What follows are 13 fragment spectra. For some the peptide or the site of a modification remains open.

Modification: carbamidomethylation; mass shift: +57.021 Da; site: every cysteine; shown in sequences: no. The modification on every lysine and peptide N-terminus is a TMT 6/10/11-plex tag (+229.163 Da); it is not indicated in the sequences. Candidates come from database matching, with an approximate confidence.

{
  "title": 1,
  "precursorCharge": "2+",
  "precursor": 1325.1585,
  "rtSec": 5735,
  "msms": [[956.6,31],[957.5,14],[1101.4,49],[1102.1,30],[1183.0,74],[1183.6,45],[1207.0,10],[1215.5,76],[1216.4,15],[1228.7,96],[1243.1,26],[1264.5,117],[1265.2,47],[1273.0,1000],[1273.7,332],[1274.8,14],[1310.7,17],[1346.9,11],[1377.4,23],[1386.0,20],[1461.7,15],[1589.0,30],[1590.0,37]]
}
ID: no peptide assigned

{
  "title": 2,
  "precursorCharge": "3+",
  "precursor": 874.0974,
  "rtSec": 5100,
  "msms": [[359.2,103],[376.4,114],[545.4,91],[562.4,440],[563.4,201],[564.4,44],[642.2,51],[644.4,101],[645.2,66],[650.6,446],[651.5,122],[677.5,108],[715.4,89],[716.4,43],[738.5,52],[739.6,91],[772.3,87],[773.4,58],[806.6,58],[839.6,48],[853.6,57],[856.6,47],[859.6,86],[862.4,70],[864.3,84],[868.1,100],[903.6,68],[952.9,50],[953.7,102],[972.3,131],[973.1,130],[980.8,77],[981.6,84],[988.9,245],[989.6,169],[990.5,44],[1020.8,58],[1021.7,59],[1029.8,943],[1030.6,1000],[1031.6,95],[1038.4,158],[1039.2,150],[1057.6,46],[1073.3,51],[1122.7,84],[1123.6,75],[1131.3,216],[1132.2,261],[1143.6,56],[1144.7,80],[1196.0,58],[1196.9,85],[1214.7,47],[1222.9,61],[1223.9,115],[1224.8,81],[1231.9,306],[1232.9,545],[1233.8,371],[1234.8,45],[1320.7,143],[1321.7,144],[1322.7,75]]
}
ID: none found

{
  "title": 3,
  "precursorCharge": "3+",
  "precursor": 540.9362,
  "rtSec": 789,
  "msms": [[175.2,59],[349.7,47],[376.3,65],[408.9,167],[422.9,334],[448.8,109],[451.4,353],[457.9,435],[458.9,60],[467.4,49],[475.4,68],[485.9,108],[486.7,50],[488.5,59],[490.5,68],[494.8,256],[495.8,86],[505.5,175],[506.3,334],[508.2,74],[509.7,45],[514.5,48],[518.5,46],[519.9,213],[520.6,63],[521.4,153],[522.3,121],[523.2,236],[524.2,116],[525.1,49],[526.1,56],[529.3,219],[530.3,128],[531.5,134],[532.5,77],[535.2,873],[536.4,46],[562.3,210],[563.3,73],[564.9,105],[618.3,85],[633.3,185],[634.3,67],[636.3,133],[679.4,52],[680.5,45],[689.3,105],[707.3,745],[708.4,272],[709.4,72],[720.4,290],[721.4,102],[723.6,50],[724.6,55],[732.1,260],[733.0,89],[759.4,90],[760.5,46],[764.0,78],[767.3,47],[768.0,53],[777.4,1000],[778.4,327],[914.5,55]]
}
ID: SMTSAHGSASVNSR (98%)
Calculated mass: 1619.7889 Da; Precursor mass error: -1.3 ppm
Explained peaks:
| m/z | ion |
|---|---|
| 777.4 | y8 |
| 535.2 | precursor-H2O(3+) |
| 707.3 | b5 |
| 457.9 | y9(2+) |
| 451.4 | b7(2+) |
| 422.9 | b6(2+) |
| 778.4 | y8 13C |
| 720.4 | y7 |
| 708.4 | b5 13C |
| 494.8 | b8(2+) |
| 562.3 | y5 |
| 633.3 | y6 |
| 521.4 | b9-H2O(2+) or a3 |
| 636.3 | b4 |
| 448.8 | y9-H2O(2+) |
| 485.9 | b8-H2O(2+) |
| 689.3 | b5-H2O |
| 564.9 | b10-H2O(2+) |
| 721.4 | y7 13C |
| 759.4 | y8-H2O |
| 618.3 | b4-H2O |
| 563.3 | y5 13C |
| 634.3 | y6 13C |
| 376.3 | y3 |
| 175.2 | y1 |
| 914.5 | y9 |
| 760.5 | y8-H2O 13C |

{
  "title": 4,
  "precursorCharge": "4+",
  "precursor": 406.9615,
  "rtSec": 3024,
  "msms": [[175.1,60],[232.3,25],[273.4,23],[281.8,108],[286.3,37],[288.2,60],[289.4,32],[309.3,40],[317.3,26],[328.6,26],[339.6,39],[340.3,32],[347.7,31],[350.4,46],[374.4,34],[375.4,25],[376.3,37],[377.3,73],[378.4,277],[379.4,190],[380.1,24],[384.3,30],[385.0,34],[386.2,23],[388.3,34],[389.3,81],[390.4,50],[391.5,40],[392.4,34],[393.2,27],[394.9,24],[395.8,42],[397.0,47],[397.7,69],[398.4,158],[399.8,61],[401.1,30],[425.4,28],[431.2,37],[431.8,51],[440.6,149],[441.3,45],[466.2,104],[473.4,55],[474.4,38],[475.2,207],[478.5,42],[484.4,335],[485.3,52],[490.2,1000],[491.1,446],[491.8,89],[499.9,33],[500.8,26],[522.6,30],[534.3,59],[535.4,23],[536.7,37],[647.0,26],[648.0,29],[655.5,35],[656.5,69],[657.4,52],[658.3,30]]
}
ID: no reliable match

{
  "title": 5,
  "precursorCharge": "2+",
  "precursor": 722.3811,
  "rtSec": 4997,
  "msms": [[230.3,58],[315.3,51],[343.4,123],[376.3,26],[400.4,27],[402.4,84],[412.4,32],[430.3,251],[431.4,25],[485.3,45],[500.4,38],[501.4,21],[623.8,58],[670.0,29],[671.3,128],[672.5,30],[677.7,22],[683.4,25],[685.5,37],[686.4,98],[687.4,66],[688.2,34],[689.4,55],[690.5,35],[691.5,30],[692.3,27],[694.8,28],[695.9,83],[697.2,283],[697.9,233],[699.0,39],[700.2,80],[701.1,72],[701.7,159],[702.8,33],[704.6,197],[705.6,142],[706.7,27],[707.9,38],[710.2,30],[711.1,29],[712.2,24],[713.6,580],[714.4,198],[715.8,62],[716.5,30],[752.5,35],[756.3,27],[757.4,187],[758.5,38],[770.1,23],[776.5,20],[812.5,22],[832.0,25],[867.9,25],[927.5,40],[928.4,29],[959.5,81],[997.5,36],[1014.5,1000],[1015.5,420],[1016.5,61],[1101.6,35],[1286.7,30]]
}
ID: no reliable match

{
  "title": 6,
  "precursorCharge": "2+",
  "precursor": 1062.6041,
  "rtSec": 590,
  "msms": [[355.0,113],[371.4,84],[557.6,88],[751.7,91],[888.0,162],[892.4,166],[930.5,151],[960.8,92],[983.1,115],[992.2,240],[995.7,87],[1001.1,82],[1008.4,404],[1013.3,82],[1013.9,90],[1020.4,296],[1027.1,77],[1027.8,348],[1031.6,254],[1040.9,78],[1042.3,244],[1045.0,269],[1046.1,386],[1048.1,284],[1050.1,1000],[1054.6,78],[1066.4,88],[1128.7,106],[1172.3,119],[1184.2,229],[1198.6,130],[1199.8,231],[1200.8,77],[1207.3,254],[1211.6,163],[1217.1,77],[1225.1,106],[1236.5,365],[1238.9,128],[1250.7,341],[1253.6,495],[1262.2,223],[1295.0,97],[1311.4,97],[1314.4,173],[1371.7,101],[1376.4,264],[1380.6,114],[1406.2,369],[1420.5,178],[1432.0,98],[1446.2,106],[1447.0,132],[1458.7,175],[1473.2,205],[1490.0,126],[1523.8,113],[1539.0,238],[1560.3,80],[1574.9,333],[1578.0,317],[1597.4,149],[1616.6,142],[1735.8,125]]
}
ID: not identified

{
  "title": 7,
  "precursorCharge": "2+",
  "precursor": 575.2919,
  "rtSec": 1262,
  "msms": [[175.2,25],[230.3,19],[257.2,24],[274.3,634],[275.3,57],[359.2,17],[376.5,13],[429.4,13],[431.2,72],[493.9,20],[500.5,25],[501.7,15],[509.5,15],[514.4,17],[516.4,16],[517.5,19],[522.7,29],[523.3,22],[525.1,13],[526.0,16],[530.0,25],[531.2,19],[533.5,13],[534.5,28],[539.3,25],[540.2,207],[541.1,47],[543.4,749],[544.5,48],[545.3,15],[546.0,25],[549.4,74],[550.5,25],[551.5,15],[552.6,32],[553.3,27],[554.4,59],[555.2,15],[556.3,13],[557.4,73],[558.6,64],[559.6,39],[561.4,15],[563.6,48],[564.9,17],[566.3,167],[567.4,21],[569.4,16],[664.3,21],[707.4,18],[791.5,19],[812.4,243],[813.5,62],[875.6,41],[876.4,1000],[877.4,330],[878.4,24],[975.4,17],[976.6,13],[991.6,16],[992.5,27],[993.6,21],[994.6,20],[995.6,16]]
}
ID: EM[Oxidation]GTPDVR (45%)
Explained peaks:
| m/z | ion |
|---|---|
| 876.4 | b6 |
| 274.3 | y2 |
| 877.4 | b6 13C |
| 566.3 | precursor-H2O(2+) |
| 175.2 | y1 |
| 257.2 | y2-NH3 |
| 664.3 | b4 |

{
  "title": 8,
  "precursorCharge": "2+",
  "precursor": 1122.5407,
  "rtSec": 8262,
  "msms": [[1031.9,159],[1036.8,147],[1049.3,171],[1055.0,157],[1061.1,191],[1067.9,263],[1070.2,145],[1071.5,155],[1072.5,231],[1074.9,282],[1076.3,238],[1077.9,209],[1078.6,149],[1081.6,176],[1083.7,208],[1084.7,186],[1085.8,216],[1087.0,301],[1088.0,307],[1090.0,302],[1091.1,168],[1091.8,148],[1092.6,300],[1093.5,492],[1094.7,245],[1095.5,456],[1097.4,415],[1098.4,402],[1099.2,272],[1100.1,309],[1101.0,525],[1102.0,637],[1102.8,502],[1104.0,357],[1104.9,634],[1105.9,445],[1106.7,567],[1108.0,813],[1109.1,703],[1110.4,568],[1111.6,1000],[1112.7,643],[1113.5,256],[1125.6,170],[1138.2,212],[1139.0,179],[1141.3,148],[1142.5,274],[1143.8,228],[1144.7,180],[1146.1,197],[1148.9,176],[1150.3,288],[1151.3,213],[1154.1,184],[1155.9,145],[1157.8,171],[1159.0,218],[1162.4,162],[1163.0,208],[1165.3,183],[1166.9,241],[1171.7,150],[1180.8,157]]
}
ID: unidentified

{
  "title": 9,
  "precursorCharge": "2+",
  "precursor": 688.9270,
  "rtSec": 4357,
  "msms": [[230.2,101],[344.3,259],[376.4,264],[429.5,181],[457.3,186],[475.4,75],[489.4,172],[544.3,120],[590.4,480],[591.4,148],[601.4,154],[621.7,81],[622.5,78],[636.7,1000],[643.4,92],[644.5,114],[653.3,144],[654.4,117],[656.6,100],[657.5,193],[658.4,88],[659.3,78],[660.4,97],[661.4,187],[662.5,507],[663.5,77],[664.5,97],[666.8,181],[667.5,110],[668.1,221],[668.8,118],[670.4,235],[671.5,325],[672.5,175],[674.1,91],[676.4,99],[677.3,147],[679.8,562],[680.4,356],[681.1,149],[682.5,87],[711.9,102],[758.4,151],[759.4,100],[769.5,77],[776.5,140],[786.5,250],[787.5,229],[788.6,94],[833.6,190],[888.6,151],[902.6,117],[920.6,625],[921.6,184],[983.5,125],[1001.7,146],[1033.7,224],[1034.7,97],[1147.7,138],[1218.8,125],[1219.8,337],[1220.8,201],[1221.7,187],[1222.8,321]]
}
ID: NISGSVTLK (85%)
Calculated mass: 1375.8441 Da; Precursor mass error: -3.3 ppm
Explained peaks:
| m/z | ion |
|---|---|
| 920.6 | y7 |
| 679.8 | precursor-H2O(2+) |
| 590.4 | y3 |
| 671.5 | b5-NH3 or y4-H2O |
| 376.4 | y1 |
| 344.3 | b1 |
| 670.4 | b5-H2O |
| 1033.7 | y8 |
| 833.6 | y6 |
| 457.3 | b2 |
| 921.6 | y7 13C |
| 489.4 | y2 |
| 601.4 | b4 |
| 888.6 | b7 |
| 591.4 | y3 13C |
| 1001.7 | b8 |
| 776.5 | y5 |
| 983.5 | b8-H2O |
| 544.3 | b3 |
| 902.6 | y7-H2O |
| 1034.7 | y8 13C |
| 769.5 | b6-H2O |

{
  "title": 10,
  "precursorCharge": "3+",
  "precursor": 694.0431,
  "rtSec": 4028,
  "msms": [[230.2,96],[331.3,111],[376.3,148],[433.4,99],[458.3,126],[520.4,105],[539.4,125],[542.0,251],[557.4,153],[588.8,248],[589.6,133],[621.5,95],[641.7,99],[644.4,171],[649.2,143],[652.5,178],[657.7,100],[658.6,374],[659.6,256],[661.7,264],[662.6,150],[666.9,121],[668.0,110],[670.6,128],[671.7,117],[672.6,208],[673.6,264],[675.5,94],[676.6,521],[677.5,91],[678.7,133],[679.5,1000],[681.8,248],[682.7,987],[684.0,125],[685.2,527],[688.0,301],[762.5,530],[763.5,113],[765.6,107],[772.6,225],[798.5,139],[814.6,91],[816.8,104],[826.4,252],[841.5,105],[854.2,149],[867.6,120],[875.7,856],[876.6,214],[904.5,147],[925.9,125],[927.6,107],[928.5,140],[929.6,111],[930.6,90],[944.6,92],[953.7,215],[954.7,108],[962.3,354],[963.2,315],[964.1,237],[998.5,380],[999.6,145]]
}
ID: TPEAGLAGRPSPWTTPGR (65%)
Explained peaks:
| m/z | ion |
|---|---|
| 682.7 | b12(2+) |
| 875.7 | y17(2+) |
| 762.5 | y15(2+) |
| 685.2 | b5 |
| 998.5 | y9 |
| 688.0 | precursor-H2O(3+) |
| 542.0 | b9(2+) |
| 953.7 | b17(2+) |
| 557.4 | b3 |
| 999.6 | y9 13C |
| 798.5 | b6 |
| 331.3 | b1 |
| 814.6 | y7 |

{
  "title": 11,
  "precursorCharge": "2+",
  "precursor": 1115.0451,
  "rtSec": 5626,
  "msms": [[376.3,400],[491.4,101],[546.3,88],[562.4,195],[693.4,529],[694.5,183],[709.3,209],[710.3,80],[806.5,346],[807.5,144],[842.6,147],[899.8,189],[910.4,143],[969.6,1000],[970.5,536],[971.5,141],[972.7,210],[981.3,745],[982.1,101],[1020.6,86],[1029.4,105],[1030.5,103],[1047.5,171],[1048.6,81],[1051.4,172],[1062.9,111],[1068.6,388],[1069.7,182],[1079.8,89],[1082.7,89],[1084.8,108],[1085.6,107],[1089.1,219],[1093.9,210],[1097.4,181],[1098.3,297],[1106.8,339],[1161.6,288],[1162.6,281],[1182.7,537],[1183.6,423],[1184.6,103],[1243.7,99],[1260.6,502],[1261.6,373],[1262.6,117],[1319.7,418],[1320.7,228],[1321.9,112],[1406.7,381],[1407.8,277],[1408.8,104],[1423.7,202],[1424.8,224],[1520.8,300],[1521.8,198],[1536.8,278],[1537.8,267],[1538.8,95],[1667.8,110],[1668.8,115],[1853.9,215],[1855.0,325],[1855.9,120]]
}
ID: none found

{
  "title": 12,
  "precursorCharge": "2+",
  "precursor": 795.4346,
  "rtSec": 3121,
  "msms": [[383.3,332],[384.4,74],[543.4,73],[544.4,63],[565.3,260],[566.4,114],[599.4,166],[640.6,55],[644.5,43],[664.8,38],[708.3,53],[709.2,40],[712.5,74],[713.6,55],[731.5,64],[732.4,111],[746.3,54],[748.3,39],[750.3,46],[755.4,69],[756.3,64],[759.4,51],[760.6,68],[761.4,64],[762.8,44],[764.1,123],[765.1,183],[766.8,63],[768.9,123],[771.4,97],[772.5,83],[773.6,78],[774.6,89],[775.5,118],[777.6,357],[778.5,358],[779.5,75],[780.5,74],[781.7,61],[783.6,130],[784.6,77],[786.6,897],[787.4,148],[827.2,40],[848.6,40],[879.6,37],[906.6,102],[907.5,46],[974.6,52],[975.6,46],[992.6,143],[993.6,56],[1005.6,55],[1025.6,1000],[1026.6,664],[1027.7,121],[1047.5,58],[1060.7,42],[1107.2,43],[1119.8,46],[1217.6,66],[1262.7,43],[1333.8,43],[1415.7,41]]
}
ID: no reliable match

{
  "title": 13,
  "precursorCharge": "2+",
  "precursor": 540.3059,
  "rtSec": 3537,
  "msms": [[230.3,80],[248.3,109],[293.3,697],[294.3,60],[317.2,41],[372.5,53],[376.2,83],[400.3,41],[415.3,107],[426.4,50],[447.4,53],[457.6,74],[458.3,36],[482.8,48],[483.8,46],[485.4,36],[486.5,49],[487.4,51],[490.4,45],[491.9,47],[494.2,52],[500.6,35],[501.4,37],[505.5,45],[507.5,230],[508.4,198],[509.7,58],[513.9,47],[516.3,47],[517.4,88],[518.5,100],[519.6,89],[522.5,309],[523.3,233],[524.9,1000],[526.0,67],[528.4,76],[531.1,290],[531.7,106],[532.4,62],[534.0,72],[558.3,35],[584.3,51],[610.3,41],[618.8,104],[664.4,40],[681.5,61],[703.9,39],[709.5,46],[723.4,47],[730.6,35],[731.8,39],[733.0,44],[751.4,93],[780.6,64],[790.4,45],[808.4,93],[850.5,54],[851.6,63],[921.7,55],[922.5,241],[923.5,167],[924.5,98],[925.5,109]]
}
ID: SLSFSGPR (45%)
Explained peaks:
| m/z | ion |
|---|---|
| 531.1 | precursor-H2O(2+) |
| 751.4 | b5 |
| 808.4 | b6 |
| 517.4 | b3 |
| 790.4 | b6-H2O |
| 317.2 | b1 |
| 664.4 | b4 |

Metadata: Sample from Homo sapiens. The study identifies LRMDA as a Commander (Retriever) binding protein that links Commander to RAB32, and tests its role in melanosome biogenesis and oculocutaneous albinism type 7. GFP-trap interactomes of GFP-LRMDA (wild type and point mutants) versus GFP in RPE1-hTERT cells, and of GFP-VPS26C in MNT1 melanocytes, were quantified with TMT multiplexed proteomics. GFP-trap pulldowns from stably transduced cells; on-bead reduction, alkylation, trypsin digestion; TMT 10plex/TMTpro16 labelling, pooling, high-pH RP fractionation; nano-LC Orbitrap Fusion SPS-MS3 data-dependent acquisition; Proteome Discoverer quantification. The sample: material: GFP-trap pulldown from cultured cells; treatment: GFP-trap pull-down; method: TMT 10plex, high-pH fractionated, SPS-MS3, Proteome Discoverer result file. Proteins were subjected to digestion with trypsin. The fragmentation method was CID. MS2 resolution: low (0.5 m/z tolerance).